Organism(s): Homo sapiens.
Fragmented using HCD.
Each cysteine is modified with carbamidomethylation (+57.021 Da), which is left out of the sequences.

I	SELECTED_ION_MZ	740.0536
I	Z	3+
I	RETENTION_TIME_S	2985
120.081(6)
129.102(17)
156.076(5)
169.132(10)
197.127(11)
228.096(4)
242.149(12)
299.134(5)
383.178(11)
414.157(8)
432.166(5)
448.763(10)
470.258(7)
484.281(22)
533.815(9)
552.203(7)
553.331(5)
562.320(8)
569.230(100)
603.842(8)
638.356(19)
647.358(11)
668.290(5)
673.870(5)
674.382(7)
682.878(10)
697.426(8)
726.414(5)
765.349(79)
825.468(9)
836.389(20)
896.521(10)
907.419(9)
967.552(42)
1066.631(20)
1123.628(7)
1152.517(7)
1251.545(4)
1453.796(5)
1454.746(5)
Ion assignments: y1 (156.08), internal PV-CO (169.13), internal PV (197.13), b3 (242.15), y7 2+ (383.18), b9 2+ (448.76), b5 (470.26), b10 2+ (484.28), b11 2+ (533.82), y5-NH3 (552.20), b12-H2O 2+ (553.33), b12 2+ (562.32), y5 (569.23), b13-H2O 2+ (603.84), b14-H2O 2+ (647.36), y6 (668.29), b15-H2O 2+ (682.88), b7 (697.43), y7 (765.35), b8 (825.47), y8 (836.39), b9 (896.52), y9 (907.42), b10 (967.55), b11 (1066.63), b12 (1123.63), y12 (1152.52), b16 (1453.80)
Possible sequences:
#1 AGLVEKVQAAVGTSAAPVPSDNH - 99%
PTMs: none | Formula: C95H156N28O33 | Calculated monoisotopic mass: 2217.1390 Da | Mass error: +0.0 ppm | Intensity explained: 84% | Protein match: Apolipoprotein E (APOE, P02649) | Residues: 295-317 | Taxon: Homo sapiens | Precursor neutral mass: 2217.139 Da | Order not fixed by the main ion series: A1-L3, V4-E5, K6-V7, T13-S14, P19-N22